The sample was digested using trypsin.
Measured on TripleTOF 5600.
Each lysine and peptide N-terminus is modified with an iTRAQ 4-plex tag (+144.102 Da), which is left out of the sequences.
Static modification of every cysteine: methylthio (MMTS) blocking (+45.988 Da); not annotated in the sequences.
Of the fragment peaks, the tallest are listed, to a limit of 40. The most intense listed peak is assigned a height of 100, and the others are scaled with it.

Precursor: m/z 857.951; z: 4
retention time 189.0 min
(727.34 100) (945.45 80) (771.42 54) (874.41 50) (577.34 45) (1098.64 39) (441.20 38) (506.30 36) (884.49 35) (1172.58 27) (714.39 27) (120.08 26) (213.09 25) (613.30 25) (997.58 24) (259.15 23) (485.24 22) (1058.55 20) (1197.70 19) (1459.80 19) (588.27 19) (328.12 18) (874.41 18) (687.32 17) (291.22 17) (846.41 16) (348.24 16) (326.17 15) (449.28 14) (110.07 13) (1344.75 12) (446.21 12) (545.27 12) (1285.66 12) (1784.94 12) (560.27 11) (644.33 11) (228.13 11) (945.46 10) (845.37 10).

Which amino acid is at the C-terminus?
Lysine [K].

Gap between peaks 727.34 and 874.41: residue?
It works out to 147.07, which fits phenylalanine (F) (residue mass 147.07).

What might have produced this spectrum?
NPEQNFALNLLMDPDIDFVTLLGHAGTGK - 99%

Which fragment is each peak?
- y1, 291.22
- y2, 348.24
- y3, 449.28
- y4, 506.30
- y5, 577.34
- y6, 714.39
- y7, 771.42
- y8, 884.49
- y9, 997.58
- y10, 1098.64
- y11, 1197.70
- y12, 1344.75
- y13, 1459.80
- y16, 1784.94
- b1, 259.15
- b3, 485.24
- b4, 613.30
- b5, 727.34
- b6, 874.41
- b7, 945.46
- b8, 1058.55
- b9, 1172.58
- b10, 1285.66
- a6, 846.41
- internal DP, 213.09
- internal LN, 228.13
- internal PDI, 326.17
- internal DPDI, 441.20
- internal PDIDF, 588.27
- imm(H), 110.07
- imm(F), 120.08

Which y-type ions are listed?
y1, y2, y3, y4, y5, y6, y7, y8, y9, y10, y11, y12, y13 and y16.

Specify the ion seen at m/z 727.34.
It is b5 at m/z 727.34: the first 5 residues (NPEQN), charge 1+.

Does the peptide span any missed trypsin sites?
None.